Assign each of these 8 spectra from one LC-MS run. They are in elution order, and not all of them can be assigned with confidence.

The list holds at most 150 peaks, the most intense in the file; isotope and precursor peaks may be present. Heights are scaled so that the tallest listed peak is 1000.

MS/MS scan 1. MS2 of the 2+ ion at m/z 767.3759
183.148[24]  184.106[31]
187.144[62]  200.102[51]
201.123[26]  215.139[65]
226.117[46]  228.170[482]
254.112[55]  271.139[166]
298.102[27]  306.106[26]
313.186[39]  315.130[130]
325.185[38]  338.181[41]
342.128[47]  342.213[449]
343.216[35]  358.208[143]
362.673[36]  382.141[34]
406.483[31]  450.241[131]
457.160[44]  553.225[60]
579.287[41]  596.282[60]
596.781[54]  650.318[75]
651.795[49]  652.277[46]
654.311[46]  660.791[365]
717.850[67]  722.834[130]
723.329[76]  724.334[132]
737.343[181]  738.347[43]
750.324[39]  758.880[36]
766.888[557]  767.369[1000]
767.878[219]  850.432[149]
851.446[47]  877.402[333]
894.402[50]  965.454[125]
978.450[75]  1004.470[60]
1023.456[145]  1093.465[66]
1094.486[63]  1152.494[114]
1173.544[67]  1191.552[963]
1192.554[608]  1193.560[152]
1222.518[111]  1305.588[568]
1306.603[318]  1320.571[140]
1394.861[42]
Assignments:
y4	450.24
y5	579.29
y6	650.32
y7	737.34
y8	850.43
y9	965.45
y10	1094.49
y11	1191.55
y11^2	596.28
y12	1305.59
b2	228.17
b3	342.21
y2-NH3	201.12
y11-H2O	1173.54
b3-NH3	325.19
p^2	766.89
PED internal	342.13
b3+i	343.22
y11^2+i	596.78
y7+i	738.35
y11+i	1192.55
y11+2i	1193.56
y12+i	1306.60
Best hit: VKNPEDLSAETMAK as its M+1 isotope (90%)
Bonds covered: 9 of 13
Neutral mass: 1532.737 Da (M+1 peak)
Order taken from the database: V1-K2, T11-K14

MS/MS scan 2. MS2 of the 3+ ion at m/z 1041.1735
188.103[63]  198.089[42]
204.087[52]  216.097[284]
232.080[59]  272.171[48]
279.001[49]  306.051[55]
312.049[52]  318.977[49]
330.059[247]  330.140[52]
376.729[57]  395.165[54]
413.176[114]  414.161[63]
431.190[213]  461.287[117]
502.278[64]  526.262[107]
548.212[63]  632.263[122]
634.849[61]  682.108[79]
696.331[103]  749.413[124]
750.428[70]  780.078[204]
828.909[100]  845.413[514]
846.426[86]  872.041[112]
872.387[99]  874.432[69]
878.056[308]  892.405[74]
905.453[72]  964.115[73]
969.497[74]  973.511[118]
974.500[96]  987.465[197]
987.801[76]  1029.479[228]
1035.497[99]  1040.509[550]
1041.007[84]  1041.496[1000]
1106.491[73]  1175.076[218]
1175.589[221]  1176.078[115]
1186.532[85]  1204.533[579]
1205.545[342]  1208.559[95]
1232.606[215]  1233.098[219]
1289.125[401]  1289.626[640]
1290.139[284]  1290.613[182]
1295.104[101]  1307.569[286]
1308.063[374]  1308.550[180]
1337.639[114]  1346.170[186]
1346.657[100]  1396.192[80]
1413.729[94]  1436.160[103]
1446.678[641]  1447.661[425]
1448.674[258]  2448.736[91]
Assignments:
y3	461.29
y7	845.41
y8	973.51
y21^2	1175.08
y23^2	1289.13
y25^2	1396.19
b2	216.10
b3	330.14
b4	431.19
b11	1186.53
b2-H2O	198.09
b4-H2O	413.18
b4-NH3	414.16
b5-H2O	526.26
a2	188.10
y23^2+i	1289.63
y23^2+2i	1290.14
Best hit: NTNTINNGTQQQAQSMTTTIKPGDDWKK as its M+1 isotope (85%)
Bonds covered: 9 of 27
Neutral mass: 3120.499 Da (M+1 peak)
Order taken from the database: N1-T2, G8-Q11, Q12-I20, P22-D25, W26-K28

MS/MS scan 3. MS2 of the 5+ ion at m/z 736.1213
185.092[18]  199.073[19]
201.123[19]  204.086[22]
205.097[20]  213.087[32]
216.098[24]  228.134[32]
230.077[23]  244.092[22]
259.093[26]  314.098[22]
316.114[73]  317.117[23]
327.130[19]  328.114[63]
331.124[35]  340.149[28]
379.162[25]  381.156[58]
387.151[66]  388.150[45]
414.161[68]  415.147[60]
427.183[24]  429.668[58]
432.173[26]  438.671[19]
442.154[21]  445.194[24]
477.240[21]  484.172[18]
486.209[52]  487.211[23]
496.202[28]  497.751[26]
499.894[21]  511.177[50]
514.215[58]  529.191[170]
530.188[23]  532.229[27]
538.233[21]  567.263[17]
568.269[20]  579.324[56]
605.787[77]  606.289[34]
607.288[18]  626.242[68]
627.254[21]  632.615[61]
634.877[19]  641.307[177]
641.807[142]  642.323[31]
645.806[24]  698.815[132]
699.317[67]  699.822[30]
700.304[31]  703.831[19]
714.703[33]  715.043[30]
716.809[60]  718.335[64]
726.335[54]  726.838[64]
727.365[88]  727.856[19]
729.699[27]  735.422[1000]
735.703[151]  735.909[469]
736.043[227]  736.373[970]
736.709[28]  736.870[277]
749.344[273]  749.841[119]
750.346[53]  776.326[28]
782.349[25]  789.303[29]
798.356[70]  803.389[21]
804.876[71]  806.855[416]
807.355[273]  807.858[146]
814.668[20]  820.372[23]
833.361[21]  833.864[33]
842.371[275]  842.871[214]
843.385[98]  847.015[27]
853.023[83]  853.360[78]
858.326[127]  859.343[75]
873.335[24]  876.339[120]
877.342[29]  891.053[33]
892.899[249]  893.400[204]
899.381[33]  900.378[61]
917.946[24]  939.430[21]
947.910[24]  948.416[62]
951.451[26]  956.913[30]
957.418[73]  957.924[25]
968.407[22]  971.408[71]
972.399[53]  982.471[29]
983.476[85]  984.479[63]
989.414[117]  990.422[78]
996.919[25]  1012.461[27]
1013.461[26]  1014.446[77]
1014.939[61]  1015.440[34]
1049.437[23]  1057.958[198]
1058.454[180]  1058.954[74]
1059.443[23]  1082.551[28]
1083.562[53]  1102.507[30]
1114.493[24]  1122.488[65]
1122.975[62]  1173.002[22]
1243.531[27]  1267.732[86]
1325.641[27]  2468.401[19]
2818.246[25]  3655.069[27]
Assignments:
y8^2	497.75
y10^2	605.79
y11^2	641.31
y12^2	698.82
y13^2	749.34
y13^3	499.89
y14^2	806.86
y14^3	538.23
y15^2	842.37
y16^2	892.90
y18^2	1014.45
y19^2	1057.96
y20^2	1122.49
y21^2	1173.00
y21^3	782.35
b2	213.09
b3	328.11
b4	415.15
b5	529.19
b6	626.24
b7	789.30
b8	876.34
b9	989.41
b10	1102.51
y15-H2O^2	833.36
y15-NH3^2	833.86
y17-H2O^2	947.91
y17-NH3^2	948.42
y19-NH3^2	1049.44
b5-H2O	511.18
b8-H2O	858.33
b9-H2O	971.41
b9-NH3	972.40
a2	185.09
a4	387.15
SL internal	201.12
NT internal	216.10
DN internal	230.08
DQ internal	244.09
DNT internal	331.12
PDSN internal	414.16
NTES internal	432.17
y10^2+i	606.29
y11^2+i	641.81
y12^2+i	699.32
y12^2+2i	699.82
y13^2+i	749.84
y13^2+2i	750.35
y14^2+i	807.36
y14^2+2i	807.86
y15^2+i	842.87
b8+i	877.34
y16^2+i	893.40
b9+i	990.42
y18^2+i	1014.94
y18^2+2i	1015.44
y19^2+i	1058.45
y19^2+2i	1058.95
Best hit: DPDSNPYSLLDNTESDQTADTDASESHHSTNRR as its M+1 isotope (85%)
Bonds covered: 21 of 32
Neutral mass: 3675.570 Da (M+1 peak)
Order taken from the database: D1-P2, D11-N12, D16-Q17, S24-E25, S26-R33

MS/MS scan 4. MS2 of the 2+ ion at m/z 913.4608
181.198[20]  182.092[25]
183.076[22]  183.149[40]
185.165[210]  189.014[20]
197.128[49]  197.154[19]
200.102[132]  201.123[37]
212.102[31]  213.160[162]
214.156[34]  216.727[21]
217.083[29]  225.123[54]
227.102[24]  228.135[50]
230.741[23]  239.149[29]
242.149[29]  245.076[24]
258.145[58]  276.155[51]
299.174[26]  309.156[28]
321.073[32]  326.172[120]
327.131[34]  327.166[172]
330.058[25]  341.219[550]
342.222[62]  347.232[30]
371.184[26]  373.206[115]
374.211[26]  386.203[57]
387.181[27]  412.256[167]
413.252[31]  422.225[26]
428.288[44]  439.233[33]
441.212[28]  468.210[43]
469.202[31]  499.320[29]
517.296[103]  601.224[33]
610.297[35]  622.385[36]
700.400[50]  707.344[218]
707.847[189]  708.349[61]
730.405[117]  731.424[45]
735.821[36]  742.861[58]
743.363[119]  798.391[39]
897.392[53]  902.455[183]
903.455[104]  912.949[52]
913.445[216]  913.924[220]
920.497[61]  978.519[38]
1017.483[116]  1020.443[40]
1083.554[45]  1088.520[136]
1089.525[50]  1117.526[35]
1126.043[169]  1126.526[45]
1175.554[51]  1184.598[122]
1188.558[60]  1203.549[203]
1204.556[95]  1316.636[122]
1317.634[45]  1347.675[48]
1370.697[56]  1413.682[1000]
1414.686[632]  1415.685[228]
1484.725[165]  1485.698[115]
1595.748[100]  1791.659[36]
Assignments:
y2	276.16
y4	517.30
y6	730.41
y8	902.46
y9	1017.48
y10	1088.52
y11	1203.55
y12	1316.64
y13	1413.68
y13^2	707.34
y14	1484.73
y14^2	742.86
b2	213.16
b3	341.22
b4	412.26
b6	622.39
y2-H2O	258.15
y3-H2O	386.20
y3-NH3	387.18
y15-NH3	1595.75
a2	185.17
QA internal	200.10
LQ-CO internal	214.16
VQ internal	228.14
LQ internal	242.15
PLD internal	326.17
b3+i	342.22
y13^2+i	707.85
y13^2+2i	708.35
y14^2+i	743.36
y8+i	903.46
y10+i	1089.53
y11+i	1204.56
y12+i	1317.63
y13+i	1414.69
y13+2i	1415.69
Best hit: LVQAPLDADGDNVLQEK as its M+1 isotope (90%)
Bonds covered: 11 of 16
Neutral mass: 1824.907 Da (M+1 peak)
Order taken from the database: L1-V2, G10-D11, N12-V13, L14-Q15, E16-K17

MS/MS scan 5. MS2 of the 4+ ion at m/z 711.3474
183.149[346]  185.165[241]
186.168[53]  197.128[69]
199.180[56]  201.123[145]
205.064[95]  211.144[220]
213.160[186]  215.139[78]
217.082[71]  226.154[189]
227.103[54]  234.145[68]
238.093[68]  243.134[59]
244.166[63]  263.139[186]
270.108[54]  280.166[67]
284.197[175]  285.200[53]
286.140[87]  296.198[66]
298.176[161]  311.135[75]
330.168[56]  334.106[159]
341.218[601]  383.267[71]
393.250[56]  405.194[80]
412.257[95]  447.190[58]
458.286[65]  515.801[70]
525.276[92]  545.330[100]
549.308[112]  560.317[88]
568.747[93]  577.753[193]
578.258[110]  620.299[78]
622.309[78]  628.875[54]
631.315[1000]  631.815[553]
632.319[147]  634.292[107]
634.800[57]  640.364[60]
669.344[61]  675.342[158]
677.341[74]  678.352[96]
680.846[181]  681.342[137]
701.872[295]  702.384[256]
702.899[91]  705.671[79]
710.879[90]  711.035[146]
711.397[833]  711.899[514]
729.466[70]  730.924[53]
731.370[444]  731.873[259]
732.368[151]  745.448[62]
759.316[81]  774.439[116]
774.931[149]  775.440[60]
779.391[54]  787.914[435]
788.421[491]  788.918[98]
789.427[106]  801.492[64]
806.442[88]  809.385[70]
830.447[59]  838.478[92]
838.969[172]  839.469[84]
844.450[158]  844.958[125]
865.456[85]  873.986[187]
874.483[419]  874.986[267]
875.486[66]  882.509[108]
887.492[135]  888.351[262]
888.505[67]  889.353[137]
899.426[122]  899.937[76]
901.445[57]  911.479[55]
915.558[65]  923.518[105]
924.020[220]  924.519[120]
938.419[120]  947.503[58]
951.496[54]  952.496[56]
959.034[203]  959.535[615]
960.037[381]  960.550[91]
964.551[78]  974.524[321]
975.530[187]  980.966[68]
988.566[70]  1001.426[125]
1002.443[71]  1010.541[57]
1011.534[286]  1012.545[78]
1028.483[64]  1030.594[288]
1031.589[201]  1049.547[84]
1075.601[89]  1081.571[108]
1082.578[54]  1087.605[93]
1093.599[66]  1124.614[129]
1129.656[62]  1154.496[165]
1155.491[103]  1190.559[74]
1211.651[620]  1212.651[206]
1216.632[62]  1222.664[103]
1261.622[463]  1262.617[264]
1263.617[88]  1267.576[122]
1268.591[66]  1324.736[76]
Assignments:
y2	234.15
y5	549.31
y6	678.35
y7	806.44
y9	1049.55
y9^2	525.28
y11	1261.62
y11^2	631.32
y12^2	680.85
y13^2	731.37
y14^2	787.91
y15^2	844.45
y17^2	952.50
b2	226.15
b7	809.39
b7^2	405.19
b8	938.42
b10	1154.50
b10^2	577.75
b11	1267.58
b11^2	634.29
y7-H2O	788.42
y8-H2O	974.52
y11-H2O^2	622.31
y14-NH3^2	779.39
b10-H2O^2	568.75
PDG internal	270.11
TVP-H2O internal	280.17
TVP internal	298.18
SEL internal	330.17
b10^2+i	578.26
y11^2+i	631.82
y11^2+2i	632.32
y12^2+i	681.34
y13^2+i	731.87
y7-H2O+i	789.43
y15^2+i	844.96
y8-H2O+i	975.53
b10+i	1155.49
y11+i	1262.62
y11+2i	1263.62
Best hit: PKPENQDESELLTVPDGWKEPAFSK as its M+1 isotope (90%)
Bonds covered: 13 of 24
Neutral mass: 2841.360 Da (M+1 peak)
Order taken from the database: P1-K2, P3-D7, S9-E10, P15-D16, G17-W18, P21-F23, S24-K25

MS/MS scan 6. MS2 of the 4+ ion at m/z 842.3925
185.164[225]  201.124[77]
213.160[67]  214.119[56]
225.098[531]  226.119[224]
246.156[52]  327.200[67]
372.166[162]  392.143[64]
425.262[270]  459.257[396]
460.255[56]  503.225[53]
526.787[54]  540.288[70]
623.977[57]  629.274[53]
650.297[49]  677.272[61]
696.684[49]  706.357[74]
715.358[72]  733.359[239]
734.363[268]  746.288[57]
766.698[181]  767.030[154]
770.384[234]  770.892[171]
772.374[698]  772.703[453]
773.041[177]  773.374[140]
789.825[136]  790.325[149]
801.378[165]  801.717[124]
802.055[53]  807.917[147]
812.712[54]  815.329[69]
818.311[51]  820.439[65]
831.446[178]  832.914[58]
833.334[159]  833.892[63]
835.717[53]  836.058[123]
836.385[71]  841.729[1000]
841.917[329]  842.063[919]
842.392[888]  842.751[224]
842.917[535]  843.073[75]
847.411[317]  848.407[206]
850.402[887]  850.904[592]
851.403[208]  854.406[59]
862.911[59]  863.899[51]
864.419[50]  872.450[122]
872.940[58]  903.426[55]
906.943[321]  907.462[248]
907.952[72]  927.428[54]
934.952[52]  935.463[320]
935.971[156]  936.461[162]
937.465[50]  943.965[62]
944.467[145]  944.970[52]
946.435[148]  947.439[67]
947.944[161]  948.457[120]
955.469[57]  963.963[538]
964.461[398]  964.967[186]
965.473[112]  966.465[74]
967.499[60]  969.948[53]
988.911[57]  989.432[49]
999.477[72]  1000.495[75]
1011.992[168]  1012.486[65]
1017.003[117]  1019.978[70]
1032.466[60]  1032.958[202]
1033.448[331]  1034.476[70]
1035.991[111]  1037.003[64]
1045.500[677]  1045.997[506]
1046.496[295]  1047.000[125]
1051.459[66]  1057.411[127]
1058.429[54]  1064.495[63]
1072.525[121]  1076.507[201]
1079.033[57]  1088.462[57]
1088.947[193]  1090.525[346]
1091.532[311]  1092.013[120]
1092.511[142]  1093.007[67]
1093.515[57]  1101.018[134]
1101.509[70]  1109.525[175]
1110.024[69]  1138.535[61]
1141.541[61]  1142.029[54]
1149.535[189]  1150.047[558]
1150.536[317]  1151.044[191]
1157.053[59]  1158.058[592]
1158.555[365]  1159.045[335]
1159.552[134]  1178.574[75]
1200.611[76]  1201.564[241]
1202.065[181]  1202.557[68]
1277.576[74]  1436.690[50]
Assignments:
y3	425.26
y4	540.29
y8^2	526.79
y12^2	770.38
y13^2	850.40
y14^2	906.94
y15^2	963.96
y16^2	1045.50
y17^2	1109.53
y18^2	1158.06
y18^3	772.37
y19^2	1201.56
y19^3	801.38
b5	677.27
b9	1051.46
b26^3	1064.50
y7-NH3	907.46
y15-NH3^2	955.47
y17-NH3^2	1101.02
y18-NH3^2	1149.54
b6-H2O	746.29
b7-H2O	833.33
b9-H2O	1033.45
SI internal	201.12
PQ internal	226.12
PQYN internal	503.23
y12^2+i	770.89
y18^3+i	772.70
y18^3+2i	773.04
y18^3+3i	773.37
y19^3+i	801.72
y19^3+2i	802.06
y13^2+i	850.90
y13^2+2i	851.40
y15^2+i	964.46
y15^2+2i	964.97
y15^2+3i	965.47
y16^2+i	1046.00
y16^2+2i	1046.50
y16^2+3i	1047.00
y17^2+i	1110.02
y18-NH3^2+i	1150.05
y18^2+i	1158.56
y19^2+i	1202.07
y19^2+2i	1202.56
Best hit: WTC(cam)TQSSISPQYNIC(cam)EQMVQIRDDHIR as its M+1 isotope (90%)
Bonds covered: 13 of 26
Neutral mass: 3365.541 Da (M+1 peak)
Order taken from the database: W1-Q5, S6-I8, E16-V19, Q20-D23, H25-I26

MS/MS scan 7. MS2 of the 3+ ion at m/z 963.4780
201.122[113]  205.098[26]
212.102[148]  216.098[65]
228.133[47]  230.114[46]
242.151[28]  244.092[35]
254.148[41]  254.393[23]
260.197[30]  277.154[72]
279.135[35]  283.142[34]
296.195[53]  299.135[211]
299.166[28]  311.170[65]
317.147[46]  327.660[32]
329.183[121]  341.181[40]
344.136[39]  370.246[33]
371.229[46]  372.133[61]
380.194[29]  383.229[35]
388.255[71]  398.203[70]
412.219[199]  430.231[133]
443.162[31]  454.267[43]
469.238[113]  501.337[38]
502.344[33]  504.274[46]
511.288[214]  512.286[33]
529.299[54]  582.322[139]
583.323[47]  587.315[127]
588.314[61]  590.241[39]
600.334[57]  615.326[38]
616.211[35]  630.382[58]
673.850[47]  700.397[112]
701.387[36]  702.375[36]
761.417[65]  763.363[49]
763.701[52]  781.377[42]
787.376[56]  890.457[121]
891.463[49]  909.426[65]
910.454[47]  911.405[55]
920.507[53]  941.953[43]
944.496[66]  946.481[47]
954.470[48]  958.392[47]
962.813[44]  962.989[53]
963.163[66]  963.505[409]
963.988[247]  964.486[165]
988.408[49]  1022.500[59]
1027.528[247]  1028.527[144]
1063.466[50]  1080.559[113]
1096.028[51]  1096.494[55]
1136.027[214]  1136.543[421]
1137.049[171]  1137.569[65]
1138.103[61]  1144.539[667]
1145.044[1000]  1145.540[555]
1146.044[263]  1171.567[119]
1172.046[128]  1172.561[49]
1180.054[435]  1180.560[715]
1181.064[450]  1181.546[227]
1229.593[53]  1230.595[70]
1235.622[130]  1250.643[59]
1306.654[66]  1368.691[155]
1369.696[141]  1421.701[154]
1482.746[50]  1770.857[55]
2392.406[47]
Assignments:
y2	260.20
y3	388.26
y4	501.34
y5	630.38
y6	761.42
y7	890.46
y8	1027.53
y11	1368.69
y18^2	1096.03
y19^2	1144.54
y20^2	1180.05
y21^2	1229.59
b2	201.12
b3	329.18
b4	430.23
b5	529.30
b6	600.33
y3-H2O	370.25
y3-NH3	371.23
y19-NH3^2	1136.03
y20-NH3^2	1171.57
b3-H2O	311.17
b4-H2O	412.22
b5-H2O	511.29
b6-H2O	582.32
PN internal	212.10
SQ internal	216.10
IN internal	228.13
QT internal	230.11
IQ internal	242.15
APN internal	283.14
SQT-H2O internal	299.14
SQT internal	317.15
PNC(cam) internal	372.13
IHE internal	380.19
y4+i	502.34
b5-H2O+i	512.29
b6-H2O+i	583.32
y7+i	891.46
y8+i	1028.53
y19^2+i	1145.04
y19^2+2i	1145.54
y19^2+3i	1146.04
y20^2+i	1180.56
y20^2+2i	1181.06
y11+i	1369.70
Best hit: LSQTVAPNC(cam)FNSSINNIHEMEIQLK as its M+1 isotope (90%)
Bonds covered: 14 of 24
Neutral mass: 2887.412 Da (M+1 peak)
Order taken from the database: L1-S2, N8-I14, N15-I17, L24-K25

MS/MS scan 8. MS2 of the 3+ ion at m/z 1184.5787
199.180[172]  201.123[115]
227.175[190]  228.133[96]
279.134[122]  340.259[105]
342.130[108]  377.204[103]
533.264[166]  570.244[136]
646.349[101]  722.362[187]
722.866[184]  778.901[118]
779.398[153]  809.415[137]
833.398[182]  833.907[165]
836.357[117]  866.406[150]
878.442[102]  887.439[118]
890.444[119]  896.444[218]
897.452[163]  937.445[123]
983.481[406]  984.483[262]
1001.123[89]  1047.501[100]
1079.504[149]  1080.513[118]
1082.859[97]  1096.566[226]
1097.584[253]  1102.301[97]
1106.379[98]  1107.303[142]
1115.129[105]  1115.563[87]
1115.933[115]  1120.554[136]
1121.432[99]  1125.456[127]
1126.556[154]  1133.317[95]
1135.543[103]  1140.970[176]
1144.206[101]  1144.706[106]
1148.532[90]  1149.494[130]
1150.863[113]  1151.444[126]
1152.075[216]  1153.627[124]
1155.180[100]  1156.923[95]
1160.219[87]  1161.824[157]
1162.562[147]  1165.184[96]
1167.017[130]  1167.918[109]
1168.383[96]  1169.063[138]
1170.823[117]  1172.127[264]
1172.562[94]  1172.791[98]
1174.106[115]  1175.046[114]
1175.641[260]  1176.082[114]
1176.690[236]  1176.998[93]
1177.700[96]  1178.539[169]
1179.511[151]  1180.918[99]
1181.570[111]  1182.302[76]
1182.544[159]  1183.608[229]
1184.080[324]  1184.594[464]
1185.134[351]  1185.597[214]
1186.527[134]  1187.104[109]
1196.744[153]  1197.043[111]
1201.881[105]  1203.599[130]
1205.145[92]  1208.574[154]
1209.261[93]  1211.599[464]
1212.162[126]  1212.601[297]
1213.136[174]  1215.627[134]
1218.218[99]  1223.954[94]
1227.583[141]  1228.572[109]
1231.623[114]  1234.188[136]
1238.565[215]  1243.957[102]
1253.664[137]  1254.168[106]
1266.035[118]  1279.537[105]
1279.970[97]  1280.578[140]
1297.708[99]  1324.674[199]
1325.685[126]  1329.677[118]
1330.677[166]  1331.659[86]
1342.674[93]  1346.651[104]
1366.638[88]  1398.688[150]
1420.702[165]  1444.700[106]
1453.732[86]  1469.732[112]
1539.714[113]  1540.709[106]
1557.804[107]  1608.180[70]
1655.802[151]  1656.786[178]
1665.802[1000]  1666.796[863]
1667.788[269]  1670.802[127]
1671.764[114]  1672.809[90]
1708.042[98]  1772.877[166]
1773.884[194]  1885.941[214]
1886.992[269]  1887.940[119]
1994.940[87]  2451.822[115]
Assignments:
y4	533.26
y5	646.35
y6	809.42
y7	896.44
y8	983.48
y9	1096.57
y10	1211.60
y11	1324.67
y12	1453.73
y14	1665.80
y14^2	833.40
y17	1994.94
b2	227.18
b11	1329.68
b12	1444.70
b13	1557.80
b13^2	779.40
b15^2	887.44
y7-H2O	878.44
b20-NH3^2	1162.56
a2	199.18
PDE internal	342.13
PDEID internal	570.24
y14^2+i	833.91
y7+i	897.45
y8+i	984.48
y10+i	1212.60
y11+i	1325.69
b11+i	1330.68
y14+i	1666.80
y14+2i	1667.79
Best hit: ILNDVQDRFEVN(deam)ISELPDEIDISSYIEQTR (40%) or ILN(deam)DVQDRFEVNISELPDEIDISSYIEQTR (30%) or ILNDVQ(deam)DRFEVNISELPDEIDISSYIEQTR (10%) or ILNDVQDRFEVNISELPDEIDISSYIEQTR as its M+1 isotope (5%)
Neutral mass: 3550.714 Da

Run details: The sample was taken from Homo sapiens. Conditions of this sample: material: cell lysate tryptic digest; method: 1D RP UHPLC-MS/MS, 240 min gradient. The protease here was trypsin. The technique used to fragment the peptides was HCD.